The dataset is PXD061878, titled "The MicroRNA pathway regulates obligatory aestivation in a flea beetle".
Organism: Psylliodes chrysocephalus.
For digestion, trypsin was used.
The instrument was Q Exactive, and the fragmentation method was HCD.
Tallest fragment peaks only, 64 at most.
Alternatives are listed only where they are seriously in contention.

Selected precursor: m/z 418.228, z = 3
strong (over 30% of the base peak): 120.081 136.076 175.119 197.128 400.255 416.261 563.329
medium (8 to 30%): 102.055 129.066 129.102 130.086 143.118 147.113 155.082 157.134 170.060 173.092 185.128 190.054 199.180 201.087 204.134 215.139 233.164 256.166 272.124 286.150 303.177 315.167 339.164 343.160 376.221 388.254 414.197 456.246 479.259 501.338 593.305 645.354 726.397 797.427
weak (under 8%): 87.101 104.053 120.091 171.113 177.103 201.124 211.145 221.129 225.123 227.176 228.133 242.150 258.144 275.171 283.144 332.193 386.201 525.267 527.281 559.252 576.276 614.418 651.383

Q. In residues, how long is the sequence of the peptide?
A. Residues: 11.

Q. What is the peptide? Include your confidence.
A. AEAAIAYFLQR, 99%

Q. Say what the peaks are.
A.
imm. E	102.055
imm. F	120.081
imm. Y	136.076
internal AI-28	157.134
a2	173.092
y1	175.119
internal AI	185.128
b2	201.087
internal LQ	242.150
internal AAI	256.166
b3	272.124
y2-17	286.150
y2	303.177
a4	315.167
b4	343.160
y3	416.261
b5	456.246
b6	527.281
y4	563.329
y5	726.397
y6	797.427

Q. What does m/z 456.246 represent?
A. The ion b5 accounts for m/z 456.246: the first 5 residues (AEAAI), charge 1+.

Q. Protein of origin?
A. Fatty acid synthase (PSYICH_LOCUS3221, A0A9P0G9W7), residues 227 to 237.

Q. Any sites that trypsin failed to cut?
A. The peptide contains none.

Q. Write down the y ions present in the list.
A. y1, y2, y3, y4, y5 and y6.